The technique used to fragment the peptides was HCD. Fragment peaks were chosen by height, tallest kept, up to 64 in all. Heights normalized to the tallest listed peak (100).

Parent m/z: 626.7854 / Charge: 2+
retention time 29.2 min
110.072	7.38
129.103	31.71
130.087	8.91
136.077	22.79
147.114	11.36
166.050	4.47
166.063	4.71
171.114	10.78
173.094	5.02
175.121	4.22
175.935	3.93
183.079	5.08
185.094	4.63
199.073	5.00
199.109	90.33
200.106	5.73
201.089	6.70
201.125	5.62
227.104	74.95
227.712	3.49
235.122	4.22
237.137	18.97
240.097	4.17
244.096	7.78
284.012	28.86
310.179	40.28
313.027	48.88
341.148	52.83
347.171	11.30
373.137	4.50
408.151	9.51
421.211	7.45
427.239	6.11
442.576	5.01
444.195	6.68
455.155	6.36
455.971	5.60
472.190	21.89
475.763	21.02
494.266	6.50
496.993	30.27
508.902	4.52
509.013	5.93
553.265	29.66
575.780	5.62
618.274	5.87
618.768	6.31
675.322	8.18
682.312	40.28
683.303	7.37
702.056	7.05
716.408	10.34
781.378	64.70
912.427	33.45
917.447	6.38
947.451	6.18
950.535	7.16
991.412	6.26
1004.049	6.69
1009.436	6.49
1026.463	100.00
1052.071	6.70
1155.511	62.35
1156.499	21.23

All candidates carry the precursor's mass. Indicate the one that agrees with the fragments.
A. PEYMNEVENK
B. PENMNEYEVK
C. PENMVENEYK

Option C. Series b and y, matched ions: 4 for A, 8 for B and 11 for C.

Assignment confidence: 99%
Annotation: 147.114: y1, 310.179: y2, 553.265: y4, 682.312: y5, 781.378: y6, 912.427: y7, 1026.463: y8, 1155.511: y9, 227.104: b2, 341.148: b3, 472.190: b4, 129.103: y1-H2O, 130.087: y1-NH3, 421.211: y3-H2O, 1009.436: y8-NH3, 199.109: a2, 444.195: a4, 618.274: prec-NH3(2+), 244.096: internal EN, 373.137: internal ENE, 136.077: imm Y